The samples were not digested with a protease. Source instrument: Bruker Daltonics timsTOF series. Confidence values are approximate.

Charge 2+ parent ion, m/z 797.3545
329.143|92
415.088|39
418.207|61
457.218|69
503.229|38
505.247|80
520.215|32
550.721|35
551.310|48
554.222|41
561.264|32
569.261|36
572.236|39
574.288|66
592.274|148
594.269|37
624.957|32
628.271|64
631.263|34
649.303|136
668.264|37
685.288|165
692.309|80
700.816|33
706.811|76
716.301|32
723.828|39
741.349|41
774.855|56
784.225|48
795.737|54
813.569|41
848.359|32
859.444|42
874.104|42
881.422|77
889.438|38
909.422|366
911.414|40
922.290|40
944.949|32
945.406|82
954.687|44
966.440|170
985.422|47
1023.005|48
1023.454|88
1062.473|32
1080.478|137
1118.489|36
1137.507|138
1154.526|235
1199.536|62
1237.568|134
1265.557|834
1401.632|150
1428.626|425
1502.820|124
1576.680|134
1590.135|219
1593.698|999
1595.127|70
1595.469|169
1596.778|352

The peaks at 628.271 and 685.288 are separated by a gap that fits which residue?
The spacing comes out at 57.017. That corresponds to glycine (G), residue mass 57.021.

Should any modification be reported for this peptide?
None.

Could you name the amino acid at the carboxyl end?
Phenylalanine [F].

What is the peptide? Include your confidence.
  FGGRSSGPYGGGGQYF (0.99)

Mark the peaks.
329.143 = y2; 418.207 = b4; 457.218 = y3; 503.229 = b11-H2O++; 505.247 = b5; 554.222 = y5-NH3; 569.261 = b13++; 574.288 = b6-H2O; 592.274 = b6; 628.271 = y6; 649.303 = b7; 668.264 = y7-NH3; 685.288 = y7; 723.828 = y15++; 848.359 = y8; 881.422 = a9; 909.422 = b9; 945.406 = y9; 966.440 = b10; 985.422 = y10-NH3; 1023.454 = b11; 1062.473 = b12-H2O; 1080.478 = b12; 1137.507 = b13; 1237.568 = a14; 1265.557 = b14; 1428.626 = b15; 1593.698 = prec